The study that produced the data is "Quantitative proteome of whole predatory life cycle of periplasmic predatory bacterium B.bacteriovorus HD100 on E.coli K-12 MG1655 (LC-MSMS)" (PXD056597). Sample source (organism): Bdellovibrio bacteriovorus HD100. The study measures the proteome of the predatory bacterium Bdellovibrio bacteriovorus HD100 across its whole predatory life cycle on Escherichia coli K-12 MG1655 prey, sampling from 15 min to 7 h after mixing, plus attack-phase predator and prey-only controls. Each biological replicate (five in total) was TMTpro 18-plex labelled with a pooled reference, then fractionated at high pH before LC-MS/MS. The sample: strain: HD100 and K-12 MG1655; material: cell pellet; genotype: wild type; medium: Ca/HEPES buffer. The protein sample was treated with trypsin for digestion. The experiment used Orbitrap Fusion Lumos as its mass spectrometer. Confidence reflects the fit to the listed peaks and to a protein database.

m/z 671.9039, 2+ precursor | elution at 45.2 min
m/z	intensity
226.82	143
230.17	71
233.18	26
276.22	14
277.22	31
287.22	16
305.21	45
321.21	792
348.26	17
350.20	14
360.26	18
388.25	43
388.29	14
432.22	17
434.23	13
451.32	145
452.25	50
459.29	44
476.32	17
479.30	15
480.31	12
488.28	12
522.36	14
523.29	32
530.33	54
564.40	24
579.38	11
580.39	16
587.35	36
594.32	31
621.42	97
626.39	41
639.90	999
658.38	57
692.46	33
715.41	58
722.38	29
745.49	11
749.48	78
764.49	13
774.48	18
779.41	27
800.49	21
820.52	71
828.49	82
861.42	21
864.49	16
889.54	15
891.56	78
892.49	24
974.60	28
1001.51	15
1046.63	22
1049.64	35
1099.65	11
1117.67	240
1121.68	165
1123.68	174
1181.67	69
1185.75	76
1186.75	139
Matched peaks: 305.21 [cleaved tag]; 451.32 [y1]; 452.25 [b1]; 459.29 [b2-CH4SO]; 523.29 [b2]; 530.33 [b3-CH4SO]; 564.40 [y2]; 587.35 [b4-CH4SO]; 594.32 [b3]; 621.42 [y3]; 639.90 [parent-CH4SO²⁺]; 658.38 [b5-CH4SO]; 692.46 [y4]; 715.41 [b6-CH4SO]; 722.38 [b5]; 749.48 [y5]; 779.41 [b6]; 820.52 [y6]; 828.49 [b7-CH4SO]; 864.49 [a7]; 891.56 [y7]; 892.49 [b7]
Best match: [TMTpro]-M[Oxidation]AAGAGIK[TMTpro] [confident]
Modifications: a TMTpro tag on the N-terminus, oxidation on M1 and a TMTpro tag on K8
Calculated monoisotopic mass: 1341.7936 Da
Mass error: -0.2 ppm
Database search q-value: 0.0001
Protein match: Major outer membrane protein (Bd0427, Q6MQN4)
Location: 313-320
Residues whose order the peaks leave open: none